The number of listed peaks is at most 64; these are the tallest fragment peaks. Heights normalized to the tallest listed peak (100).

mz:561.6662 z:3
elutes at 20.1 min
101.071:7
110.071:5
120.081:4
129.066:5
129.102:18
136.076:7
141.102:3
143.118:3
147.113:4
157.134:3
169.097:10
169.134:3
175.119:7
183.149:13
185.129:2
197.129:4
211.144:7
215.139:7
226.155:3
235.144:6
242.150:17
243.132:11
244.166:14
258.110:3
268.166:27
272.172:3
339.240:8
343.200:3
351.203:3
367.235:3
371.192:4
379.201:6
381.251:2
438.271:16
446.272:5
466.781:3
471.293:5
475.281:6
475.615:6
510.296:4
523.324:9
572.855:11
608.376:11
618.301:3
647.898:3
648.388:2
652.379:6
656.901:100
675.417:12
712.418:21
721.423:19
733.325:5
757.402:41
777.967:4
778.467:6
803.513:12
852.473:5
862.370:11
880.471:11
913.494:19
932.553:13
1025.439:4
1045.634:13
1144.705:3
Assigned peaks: a(2) (101.071), b(2) (129.066), int. PA-CO (141.102), int. AI-CO (157.134), int. PA (169.097), y(1) (175.119), int. AI (185.129), int. IE-CO (215.139), b(3) (242.150), int. IE (243.132), int. PAV (268.166), a(4) (343.200), b(4) (371.192), int. PAVL (381.251), y(4) (446.272), y(8)²⁺ (466.781), int. PAVLE (510.296), y(9)²⁺ (523.324), y(10)²⁺ (572.855), y(11)²⁺ (608.376), y(12)-H2O²⁺ (647.898), y(12)-NH3²⁺ (648.388), y(12)²⁺ (656.901), y(6) (675.417), y(13)-H2O²⁺ (712.418), y(13)²⁺ (721.423), y(14)²⁺ (777.967), y(14)²⁺ M+1 (778.467), y(7) (803.513), b(9) (880.471), y(8) (932.553), y(9) (1045.634), y(10) (1144.705)
Match: GAIEPAVLEKTKATVR - 99%
Matched intensity: 60%
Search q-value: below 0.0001
Protein's organism: Akkermansia muciniphila
Observed mass: 1681.977 Da
Residues whose order the peaks leave open: G1-A2, T11-K12, A13-V15

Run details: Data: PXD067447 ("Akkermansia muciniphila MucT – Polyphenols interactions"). The sample originates from Akkermansia muciniphila ATCC BAA-835. Experimental condition: strain: MucT (ATCC BAA-835); material: cells; medium: basal medium; treatment: vehicle control; time: 21 h. The peptides come from proteins digested with trypsin. Instrument: Orbitrap Exploris 480 (fragmentation by HCD).